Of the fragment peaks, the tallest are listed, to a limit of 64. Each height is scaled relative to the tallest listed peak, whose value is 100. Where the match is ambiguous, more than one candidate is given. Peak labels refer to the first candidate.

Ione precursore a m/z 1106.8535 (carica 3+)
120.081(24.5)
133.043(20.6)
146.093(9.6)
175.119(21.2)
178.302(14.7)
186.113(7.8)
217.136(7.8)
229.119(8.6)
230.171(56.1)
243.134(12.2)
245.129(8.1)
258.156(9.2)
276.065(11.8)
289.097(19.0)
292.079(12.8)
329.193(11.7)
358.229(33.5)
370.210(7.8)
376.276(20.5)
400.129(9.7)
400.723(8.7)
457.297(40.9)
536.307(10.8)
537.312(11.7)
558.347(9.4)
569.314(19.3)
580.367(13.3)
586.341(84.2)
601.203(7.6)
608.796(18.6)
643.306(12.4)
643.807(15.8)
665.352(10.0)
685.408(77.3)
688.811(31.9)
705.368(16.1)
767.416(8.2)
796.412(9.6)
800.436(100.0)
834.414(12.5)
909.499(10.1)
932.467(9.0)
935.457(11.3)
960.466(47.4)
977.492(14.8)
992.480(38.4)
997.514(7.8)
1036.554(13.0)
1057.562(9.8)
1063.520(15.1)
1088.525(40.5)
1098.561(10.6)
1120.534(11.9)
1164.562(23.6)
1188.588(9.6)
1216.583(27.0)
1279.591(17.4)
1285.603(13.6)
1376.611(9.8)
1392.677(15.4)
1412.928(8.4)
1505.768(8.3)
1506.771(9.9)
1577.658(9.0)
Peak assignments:
175.119: y1
358.229: b1
457.297: b2
586.341: b3
685.408: b4
800.436: b5
960.466: b6
1088.525: b7
1216.583: b8
1376.611: b9
258.156: y2-CH4SO
329.193: y3-CH4SO
705.368: y6-CH4SO
834.414: y7-CH4SO
935.457: y8-CH4SO
992.480: y9-CH4SO
1063.520: y10-CH4SO
1164.562: y11-CH4SO
1279.591: y12-CH4SO
1392.677: y13-CH4SO
1505.768: y14-CH4SO
569.314: b3-NH3
558.347: a3
932.467: a6
1188.588: a8
229.119: int VE
243.134: int LE
276.065: int DC[Carbamidomethyl]
289.097: int C[Carbamidomethyl]Q
292.079: int C[Carbamidomethyl]M
120.081: immonium F
133.043: immonium C(cam)
230.171: tag ion
1506.771: y14-CH4SO iso1
Putative peptide: [TMT6plex]-QVEVDC[Carbamidomethyl]QQC[Carbamidomethyl]MLEILDTAGTEQFTAM[Oxidation]R
Chance of being right: 55%
Not ruled out: [TMT6plex]-QVEVDC[Carbamidomethyl]QQC[Carbamidomethyl]M[Oxidation]LEILDTAGTEQFTAMR, probability 30%
The doubt is over which residue is modified.
Protein match: Ras-related protein Rap-1A (Rap1a, P62835)

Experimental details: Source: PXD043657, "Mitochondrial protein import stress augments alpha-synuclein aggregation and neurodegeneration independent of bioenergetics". The specimen is from Mus musculus. Sample conditions: material: spinal cord, Triton X-100 insoluble fraction; extract: 0.5% Triton X-100 insoluble fraction. The proteins had been digested by trypsin. MS instrument: Orbitrap Fusion Lumos.